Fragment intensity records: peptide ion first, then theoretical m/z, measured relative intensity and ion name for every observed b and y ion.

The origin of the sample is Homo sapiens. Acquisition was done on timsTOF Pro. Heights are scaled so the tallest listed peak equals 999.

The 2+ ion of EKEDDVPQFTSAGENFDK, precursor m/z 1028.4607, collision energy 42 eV
502.214 [999] "b4",
523.251 [651] "y4",
652.294 [610] "y5",
716.310 [964] "b6",
780.352 [412] "y7",
867.384 [314] "y8",
968.432 [395] "y9",
1115.500 [349] "y10",
1340.612 [494] "y12"

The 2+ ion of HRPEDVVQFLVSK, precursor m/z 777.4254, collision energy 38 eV
234.145 [716] "y2",
333.213 [558] "y3",
446.297 [649] "y4",
635.290 [333] "b5",
734.358 [758] "b6",
820.493 [799] "y7",
833.426 [791] "b7",
961.485 [183] "b8",
1221.637 [316] "b10",
1260.683 [999] "y11"

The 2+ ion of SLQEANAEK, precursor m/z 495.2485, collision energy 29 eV
201.123 [194] "b2",
347.193 [775] "y3",
458.225 [504] "b4",
461.235 [601] "y4",
532.273 [999] "y5",
643.305 [255] "b6",
661.315 [770] "y6",
714.342 [418] "b7",
789.374 [918] "y7",
843.384 [520] "b8",
902.458 [336] "y8"

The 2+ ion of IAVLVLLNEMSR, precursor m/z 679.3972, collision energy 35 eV
393.191 [486] "y3",
397.281 [408] "b4",
496.349 [320] "b5",
636.277 [416] "y5",
749.361 [364] "y6",
862.445 [999] "y7",
961.514 [364] "y8",
1074.598 [430] "y9"